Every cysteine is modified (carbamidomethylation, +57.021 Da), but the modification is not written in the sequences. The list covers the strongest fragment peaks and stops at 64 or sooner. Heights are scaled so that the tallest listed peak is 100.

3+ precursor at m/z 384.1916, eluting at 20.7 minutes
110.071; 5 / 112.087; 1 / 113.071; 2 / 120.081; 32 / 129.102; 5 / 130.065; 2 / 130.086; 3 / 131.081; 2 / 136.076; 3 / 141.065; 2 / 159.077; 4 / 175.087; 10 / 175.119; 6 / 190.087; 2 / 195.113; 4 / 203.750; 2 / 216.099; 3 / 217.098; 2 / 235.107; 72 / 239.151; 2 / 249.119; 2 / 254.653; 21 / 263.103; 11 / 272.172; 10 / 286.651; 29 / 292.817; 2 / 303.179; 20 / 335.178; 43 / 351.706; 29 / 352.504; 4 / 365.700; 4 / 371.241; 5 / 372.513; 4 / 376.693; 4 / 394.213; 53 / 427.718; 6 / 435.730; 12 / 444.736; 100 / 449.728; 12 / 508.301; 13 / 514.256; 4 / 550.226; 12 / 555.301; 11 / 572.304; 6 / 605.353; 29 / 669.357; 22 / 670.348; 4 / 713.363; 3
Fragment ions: 112.087 [immonium R-NH3], 120.081 [immonium F], 131.081 [int(TG-CO)], 141.065 [int(TG-H2O)], 159.077 [int(TG)], 175.119 [y1], 216.099 [int(TGG)], 235.107 [a2], 263.103 [b2], 272.172 [y2], 365.700 [y7++], 394.213 [y8++], 435.730 [y9-H2O++], 444.736 [y9++], 555.301 [y5-NH3], 713.363 [y7-NH3]
Possible sequences:
  DFTGGTGSRPR, 99%
Modifications: none | Share of listed intensity explained: 51% | Protein match: Serine/threonine-protein kinase Nek10 (NEK10, Q6ZWH5) | Position in protein: 945-955 | Residues the ladder does not order: D1-F2, G5-R9

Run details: Organism(s): Homo sapiens. Protease: trypsin. Fragment ions were generated by HCD.